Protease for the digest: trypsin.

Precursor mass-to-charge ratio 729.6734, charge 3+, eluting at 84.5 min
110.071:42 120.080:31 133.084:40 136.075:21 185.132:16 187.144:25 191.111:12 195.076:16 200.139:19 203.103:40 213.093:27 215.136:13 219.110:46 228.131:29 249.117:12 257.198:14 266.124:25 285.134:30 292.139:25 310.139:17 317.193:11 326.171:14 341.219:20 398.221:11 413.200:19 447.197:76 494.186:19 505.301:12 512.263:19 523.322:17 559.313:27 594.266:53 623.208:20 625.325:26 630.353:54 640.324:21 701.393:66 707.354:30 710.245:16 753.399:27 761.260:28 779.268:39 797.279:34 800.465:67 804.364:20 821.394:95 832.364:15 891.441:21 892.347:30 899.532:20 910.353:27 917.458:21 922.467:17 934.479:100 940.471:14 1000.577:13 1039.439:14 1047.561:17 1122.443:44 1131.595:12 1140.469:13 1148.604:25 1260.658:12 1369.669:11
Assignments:
310.14  y2
447.20  y3
594.27  y4
707.35  y5
821.39  y6
934.48  y7
1047.56  y8
1148.60  y9
623.21  b5
710.25  b6
797.28  b7
910.35  b8
1140.47  b10
804.36  y6-17
917.46  y7-17
1131.60  y9-17
779.27  b7-18
892.35  b8-18
1122.44  b10-18
266.12  HQ internal
285.13  FH internal
341.22  IIN internal
398.22  IFH internal
512.26  NIFH internal
110.07  H immonium
120.08  F immonium
136.08  Y immonium
Proposed sequence: MSQM(ox)ESSIETIINIFHQY
Conf.: moderate
Other contenders: M(ox)SQMESSIETIINIFHQY - very low